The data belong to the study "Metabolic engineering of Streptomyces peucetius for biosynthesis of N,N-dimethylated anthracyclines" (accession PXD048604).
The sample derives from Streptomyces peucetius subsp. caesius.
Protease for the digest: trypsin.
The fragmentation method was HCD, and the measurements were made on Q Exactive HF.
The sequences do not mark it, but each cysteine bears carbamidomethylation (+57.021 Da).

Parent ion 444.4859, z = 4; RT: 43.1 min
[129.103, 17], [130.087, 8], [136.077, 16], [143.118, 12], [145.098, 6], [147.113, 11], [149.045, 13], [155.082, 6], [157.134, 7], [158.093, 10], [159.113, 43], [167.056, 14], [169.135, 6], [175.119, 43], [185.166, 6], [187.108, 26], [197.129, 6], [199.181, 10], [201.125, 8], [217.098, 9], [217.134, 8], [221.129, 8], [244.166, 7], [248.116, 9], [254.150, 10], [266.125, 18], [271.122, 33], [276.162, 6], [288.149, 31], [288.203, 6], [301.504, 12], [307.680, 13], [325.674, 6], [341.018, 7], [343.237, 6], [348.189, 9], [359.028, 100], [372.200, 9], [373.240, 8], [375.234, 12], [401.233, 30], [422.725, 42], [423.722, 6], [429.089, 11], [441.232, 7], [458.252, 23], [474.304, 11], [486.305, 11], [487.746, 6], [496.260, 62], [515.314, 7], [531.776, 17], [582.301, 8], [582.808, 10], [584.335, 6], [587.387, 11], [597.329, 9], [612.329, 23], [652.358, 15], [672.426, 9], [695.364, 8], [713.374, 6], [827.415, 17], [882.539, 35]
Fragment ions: {"y(1) +R": 175.119, "y(3) +PW": 458.252, "y(4)++ +R": 307.680, "y(5)++ +E": 372.200, "y(6)++ +T": 422.725, "y(7)++ +F": 496.260, "y(8)++ +A": 531.776, "y(9)++ +T": 582.301, "b(2) +MR": 288.149, "b(3) +L": 401.233, "b(5) +PN": 612.329, "b(6) +T": 713.374, "y(1)-NH3": 158.093, "y(4)-NH3": 597.329, "y(6)-NH3": 827.415, "y(7)-NH3++": 487.746, "b(2)-NH3": 271.122, "b(6)-H2O": 695.364, "b(6)-H2O++": 348.189, "a(3)": 373.240, "a(5)": 584.335}
Sequence: MRLPNTAFTERPWR
Confidence in the match: very high, 99%
Mods: none
Calculated monoisotopic mass: 1773.9097 Da
Matched intensity: 42%
Cleavages seen: 10 of 13
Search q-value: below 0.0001